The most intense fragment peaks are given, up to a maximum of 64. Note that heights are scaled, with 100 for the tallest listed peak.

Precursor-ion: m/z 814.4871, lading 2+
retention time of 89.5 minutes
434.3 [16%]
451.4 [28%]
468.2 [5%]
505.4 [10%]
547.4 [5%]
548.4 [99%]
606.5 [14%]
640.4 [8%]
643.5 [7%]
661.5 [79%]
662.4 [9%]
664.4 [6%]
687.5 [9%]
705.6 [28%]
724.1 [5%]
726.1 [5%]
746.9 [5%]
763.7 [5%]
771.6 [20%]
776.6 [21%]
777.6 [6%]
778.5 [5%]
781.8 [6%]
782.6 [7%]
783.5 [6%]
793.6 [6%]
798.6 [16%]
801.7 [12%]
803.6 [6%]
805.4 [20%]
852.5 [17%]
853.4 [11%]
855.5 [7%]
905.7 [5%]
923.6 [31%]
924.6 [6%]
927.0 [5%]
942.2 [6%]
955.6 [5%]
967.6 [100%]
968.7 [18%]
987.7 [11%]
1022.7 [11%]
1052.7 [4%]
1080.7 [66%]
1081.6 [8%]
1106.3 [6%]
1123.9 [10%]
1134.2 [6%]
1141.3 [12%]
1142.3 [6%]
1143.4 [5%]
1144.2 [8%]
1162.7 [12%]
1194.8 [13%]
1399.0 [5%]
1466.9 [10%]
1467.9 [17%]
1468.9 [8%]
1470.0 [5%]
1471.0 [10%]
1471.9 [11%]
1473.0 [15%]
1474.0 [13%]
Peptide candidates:
1. (tmtpro)-EATVFDLPK(tmtpro), 99%
Mods: a TMTpro tag on the N-terminus and a TMTpro tag on K9
Elemental formula: C63[13C]14H124N12[15N]4O21
Cleavages seen: 8 of 8
Taxon: Homo sapiens
Measured neutral mass: 1626.960 Da
What each peak is: 967.6 b6 | 548.4 y2 | 661.5 y3 | 1080.7 b7 | 923.6 y5 | 451.4 y1 | 705.6 b4 | 776.6 y4 | 805.4 precursor-H2O²⁺ | 968.7 b6+i | 852.5 b5 | 434.3 b1 | 606.5 b3 | 1194.8 y8 | 853.4 b5+i | 1022.7 y6 | 505.4 b2 | 1123.9 y7 | 662.4 y3+i | 687.5 b4-H2O | 1081.6 b7+i | 643.5 y3-H2O | 924.6 y5+i | 777.6 y4+i | 905.7 y5-H2O | 1052.7 a7

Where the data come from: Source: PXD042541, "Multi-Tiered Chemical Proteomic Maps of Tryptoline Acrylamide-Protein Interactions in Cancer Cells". Taxon: Homo sapiens. Experimental condition: strain: Ramos; material: cells. Enzymatic digestion was performed using trypsin. Fragmentation: CID. The fragment scans are low resolution (about ±0.5 m/z).